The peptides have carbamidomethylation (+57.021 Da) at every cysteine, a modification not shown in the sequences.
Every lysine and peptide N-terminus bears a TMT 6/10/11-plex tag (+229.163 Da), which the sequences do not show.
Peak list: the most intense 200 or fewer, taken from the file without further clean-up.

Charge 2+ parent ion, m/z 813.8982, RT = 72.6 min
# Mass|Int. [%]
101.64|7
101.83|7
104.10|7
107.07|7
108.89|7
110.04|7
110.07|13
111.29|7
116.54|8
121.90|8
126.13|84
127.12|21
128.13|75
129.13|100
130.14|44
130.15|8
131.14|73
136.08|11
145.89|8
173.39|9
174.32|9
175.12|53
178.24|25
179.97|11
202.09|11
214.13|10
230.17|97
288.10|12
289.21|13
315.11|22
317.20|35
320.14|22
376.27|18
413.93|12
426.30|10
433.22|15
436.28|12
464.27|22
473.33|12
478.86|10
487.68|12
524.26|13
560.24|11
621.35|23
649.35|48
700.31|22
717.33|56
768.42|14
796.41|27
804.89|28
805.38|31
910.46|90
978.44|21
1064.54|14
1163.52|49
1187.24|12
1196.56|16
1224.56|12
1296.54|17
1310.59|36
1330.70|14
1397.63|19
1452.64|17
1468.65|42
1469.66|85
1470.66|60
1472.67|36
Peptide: SFGQFNPGCVER
Assignment confidence: very high
Chemical formula: C68[13C]4H108N19[15N]O21S | Cleavages seen: 8 of 11 | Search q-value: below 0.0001 | Protein match: RNA-binding protein 47 (RBM47, A0ABI7YPA3) | Protein positions: 302-313 | Precursor neutral mass: 1625.782 Da | Residues whose order the peaks leave open: G3-Q4, P7-G8, V10-E11
Annotation: y(1) (175.12), y(6) (717.33), y(8) (978.44), y(10) (1163.52), y(11) (1310.59), b(1) (317.20), b(2) (464.27), b(4) (649.35), b(5) (796.41), b(6) (910.46), b(8) (1064.54), b(9) (1224.56), y(6)-NH3 (700.31), a(1) (289.21), a(2) (436.28), a(4) (621.35), a(5) (768.42), a(9) (1196.56), parent-H2O++ (804.89), parent-NH3++ (805.38), internal-PGC (315.11), cleaved tag (230.17), tag reporter (126.13), tag reporter (127.12), tag reporter (128.13), tag reporter (129.13), tag reporter (130.14), tag reporter (130.15), tag reporter (131.14)

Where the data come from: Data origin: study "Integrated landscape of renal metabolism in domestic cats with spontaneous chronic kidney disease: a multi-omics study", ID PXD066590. Source organism: Felis catus. The sample: material: kidney medulla. Digest: trypsin. The spectra were recorded on Orbitrap Fusion Lumos.